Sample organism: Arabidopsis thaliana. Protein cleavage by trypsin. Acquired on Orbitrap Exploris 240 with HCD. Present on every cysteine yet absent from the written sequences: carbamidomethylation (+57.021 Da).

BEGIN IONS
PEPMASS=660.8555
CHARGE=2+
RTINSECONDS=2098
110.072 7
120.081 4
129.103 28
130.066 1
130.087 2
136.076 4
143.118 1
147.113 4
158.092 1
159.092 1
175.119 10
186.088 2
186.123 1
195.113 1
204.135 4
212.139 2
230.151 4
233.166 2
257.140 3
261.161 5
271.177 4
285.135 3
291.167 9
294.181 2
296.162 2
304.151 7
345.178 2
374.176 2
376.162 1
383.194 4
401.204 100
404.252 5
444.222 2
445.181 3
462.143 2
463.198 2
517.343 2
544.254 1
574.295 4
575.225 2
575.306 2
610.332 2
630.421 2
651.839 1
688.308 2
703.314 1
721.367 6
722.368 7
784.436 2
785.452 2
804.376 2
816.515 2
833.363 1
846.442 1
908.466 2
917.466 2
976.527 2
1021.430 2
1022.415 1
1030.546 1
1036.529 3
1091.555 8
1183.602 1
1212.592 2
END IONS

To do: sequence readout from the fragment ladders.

A precursor at m/z 660.8555 with charge 2+ means a neutral mass of 1319.696 Da.

y series, C-terminal residue first, counted from water plus a proton (19.018):
y1 147.113: +128.095 = K
y2 204.135: +57.022 = G
y3 291.167: +87.032 = S
y4 404.252: +113.085 = L/I
y6 630.421: +226.169 = a gap consistent with L/I + L/I
y8 976.527: +346.106 = perhaps C(+57.02) + W (order unknown)
y9 1091.555: +115.028 = D
From the final y ion to the full peptide (MH+): 229.15 = perhaps K + T (order unknown)

The b-ion series, read from the N-terminus, with a start of 1.007 (one proton):
b2 230.151: +229.144 = perhaps K + T (order unknown)
b3 345.178: +115.027 = D
b 804.376: +459.198 = a gap that this step does not resolve
b 917.466: +113.090 = L/I
b 1030.546: +113.080 = L/I
What is left from the last b ion to MH+ less water: 272.15 = a gap that this step does not resolve

Given the precursor mass, the b ion at 804.376 and the y ion at 630.421 break bonds that are 113.09 apart: L/I

Together the steps give [229.144 Da]D[346.106 Da]LLLSGK, with each open stretch written as its mass. Leu and Ile weigh the same, so both are written L.

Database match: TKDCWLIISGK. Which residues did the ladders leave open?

229.144 = TK (calculated 229.143)
346.106 = C(cam)W (calculated 346.110)
Calculated mass 1319.691 Da; observed 1319.696 Da.

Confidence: 99%
Labelled peaks:
129.103 → y(1)-H2O
291.167 → y(3)
1091.555 → y(9)
404.252 → y(4)
230.151 → b(2)
204.135 → y(2)
147.113 → y(1)
130.087 → y(1)-NH3
917.466 → b(7)
610.332 → y(10)^2+
976.527 → y(8)
345.178 → b(3)
630.421 → y(6)
804.376 → b(6)
212.139 → b(2)-H2O
186.123 → y(2)-H2O
1030.546 → b(8)
159.092 → W immonium